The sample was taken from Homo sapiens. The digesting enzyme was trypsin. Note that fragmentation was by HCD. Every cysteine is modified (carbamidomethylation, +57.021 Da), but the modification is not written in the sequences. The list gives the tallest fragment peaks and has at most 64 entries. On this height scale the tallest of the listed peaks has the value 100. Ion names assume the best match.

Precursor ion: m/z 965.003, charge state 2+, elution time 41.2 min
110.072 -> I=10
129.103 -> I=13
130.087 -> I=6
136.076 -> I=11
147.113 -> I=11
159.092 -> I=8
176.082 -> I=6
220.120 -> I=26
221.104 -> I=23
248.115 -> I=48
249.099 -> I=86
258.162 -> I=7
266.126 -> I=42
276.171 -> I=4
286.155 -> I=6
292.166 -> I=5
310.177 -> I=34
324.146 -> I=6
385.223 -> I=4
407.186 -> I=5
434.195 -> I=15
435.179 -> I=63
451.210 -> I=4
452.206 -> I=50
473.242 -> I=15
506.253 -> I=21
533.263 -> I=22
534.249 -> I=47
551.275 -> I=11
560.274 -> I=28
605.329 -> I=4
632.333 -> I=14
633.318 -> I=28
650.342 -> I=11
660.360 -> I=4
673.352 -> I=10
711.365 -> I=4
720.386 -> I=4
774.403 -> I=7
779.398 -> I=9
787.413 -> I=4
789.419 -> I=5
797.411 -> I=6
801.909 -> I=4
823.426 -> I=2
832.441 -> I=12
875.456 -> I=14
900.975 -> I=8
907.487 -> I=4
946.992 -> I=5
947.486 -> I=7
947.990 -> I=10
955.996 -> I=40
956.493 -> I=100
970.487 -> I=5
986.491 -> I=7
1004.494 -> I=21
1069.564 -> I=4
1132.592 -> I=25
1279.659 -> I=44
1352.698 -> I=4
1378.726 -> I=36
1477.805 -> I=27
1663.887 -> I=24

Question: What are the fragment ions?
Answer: y1 = 147.113; y2 = 310.177; y3 = 473.242; y4 = 560.274; y5 = 673.352; y6 = 774.403; y7 = 875.456; y8 = 1004.494; y9 = 1132.592; y10 = 1279.659; y11 = 1378.726; y12 = 1477.805; y13 = 1663.887; y13++ = 832.441; y14++ = 900.975; b2 = 266.126; b3 = 452.206; b4 = 551.275; b5 = 650.342; b6 = 797.411; y1-H2O = 129.103; y1-NH3 = 130.087; y2-H2O = 292.166; y8-H2O = 986.491; y13-H2O++ = 823.426; b2-H2O = 248.115; b2-NH3 = 249.099; b3-H2O = 434.195; b3-NH3 = 435.179; b4-H2O = 533.263; b4-NH3 = 534.249; b5-H2O = 632.333; b5-NH3 = 633.318; b6-H2O = 779.398; b7-H2O = 907.487; b11-NH3 = 1352.698; b13-NH3++ = 801.909; precursor-H2O++ = 955.996; precursor-NH3++ = 956.493; WV-CO internal = 258.162; FK internal = 276.171; WV internal = 286.155; HW internal = 324.146; WVV internal = 385.223; immonium H = 110.072; immonium Y = 136.076; immonium W = 159.092

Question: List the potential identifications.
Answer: QHWVVFKETTLSYYK
Certainty: 0.99